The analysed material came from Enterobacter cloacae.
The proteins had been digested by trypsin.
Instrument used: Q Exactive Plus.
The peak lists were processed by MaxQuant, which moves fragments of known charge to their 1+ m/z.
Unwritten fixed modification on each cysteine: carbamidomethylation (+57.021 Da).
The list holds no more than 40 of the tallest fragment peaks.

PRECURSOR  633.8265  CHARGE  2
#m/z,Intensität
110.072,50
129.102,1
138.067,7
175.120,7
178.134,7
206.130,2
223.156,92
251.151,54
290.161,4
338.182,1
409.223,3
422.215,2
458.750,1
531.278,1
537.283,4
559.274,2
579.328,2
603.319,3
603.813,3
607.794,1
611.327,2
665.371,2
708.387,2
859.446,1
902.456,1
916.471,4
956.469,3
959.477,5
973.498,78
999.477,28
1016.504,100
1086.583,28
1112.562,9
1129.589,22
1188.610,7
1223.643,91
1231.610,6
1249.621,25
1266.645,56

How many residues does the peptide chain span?
Its length is 11 residues.

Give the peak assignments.
H immonium (110.072) | y1 (175.120) | a2 (223.156) | b2 (251.151) | b3-H2O (290.161) | y2 (338.182) | y3 (409.223) | b5 (422.215) | a6 (531.278) | y4 (537.283) | b6 (559.274) | y5 (708.387) | y7 (902.456) | y8 (959.477) | y9-NH3 (999.477) | y9 (1016.504) | y10-NH3 (1112.562) | y10 (1129.589) | prec (1266.645)

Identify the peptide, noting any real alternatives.
HIGGGHK(carb)QAYR
Estimated probability: 0.90
Next best: -

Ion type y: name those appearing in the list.
y1, y2, y3, y4, y5, y7, y8, y9 and y10.

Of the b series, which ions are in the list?
b2, b5 and b6.

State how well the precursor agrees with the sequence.
With a calculated m/z of 633.8262, the error comes to +0.5 ppm.